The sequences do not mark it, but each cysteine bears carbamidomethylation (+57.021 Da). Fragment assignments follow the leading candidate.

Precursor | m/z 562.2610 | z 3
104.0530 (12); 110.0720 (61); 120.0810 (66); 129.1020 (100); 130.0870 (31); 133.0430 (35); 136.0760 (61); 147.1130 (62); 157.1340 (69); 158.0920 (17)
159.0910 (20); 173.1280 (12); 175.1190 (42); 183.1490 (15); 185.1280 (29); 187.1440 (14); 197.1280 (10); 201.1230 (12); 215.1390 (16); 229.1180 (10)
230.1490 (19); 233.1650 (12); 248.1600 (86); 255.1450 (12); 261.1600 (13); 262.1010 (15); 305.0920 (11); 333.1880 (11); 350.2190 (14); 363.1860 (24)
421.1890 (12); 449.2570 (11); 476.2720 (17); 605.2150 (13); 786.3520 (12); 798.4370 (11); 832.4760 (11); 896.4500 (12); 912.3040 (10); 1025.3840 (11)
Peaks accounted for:
147.11 y1+
248.16 y2+
363.19 y3+
476.27 y4+
896.45 y7+
786.35 y13++
185.13 b2+
129.10 y1-H2O+
130.09 y1-NH3+
230.15 y2-H2O+
157.13 a2+
201.12 int ID-CO
229.12 int ID
233.17 int FI-CO
261.16 int FI
305.09 int CGS
421.19 int CFI
110.07 H immonium
120.08 F immonium
133.04 C(cam) immonium
136.08 Y immonium
Rank 1: LACGSYHCFIIDTK (confidence 0.90)
Modifications: only the fixed ones | Chemical formula: C74H113N19O22S2 | Monoisotopic mass: 1683.7749 Da | Explained intensity: 73% | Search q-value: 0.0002 | From protein: RCC1-like domain-containing protein (NCU05513, Q7S6S6) | Protein positions: 426-439 | Protein's organism: Neurospora crassa | Residues whose order the peaks leave open: C3-H7, C8-I10

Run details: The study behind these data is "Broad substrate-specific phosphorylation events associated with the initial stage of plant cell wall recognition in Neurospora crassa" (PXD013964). Taxonomy: Neurospora crassa. Experimental condition: strain: FGSC 2489; genotype: wild type; medium: Vogel's salts, pre-grown on 2% sucrose; treatment: glucomannodextrins; dose: 2 mM; time: 2 minute. Cleavage enzyme: trypsin. Which instrument? Q Exactive.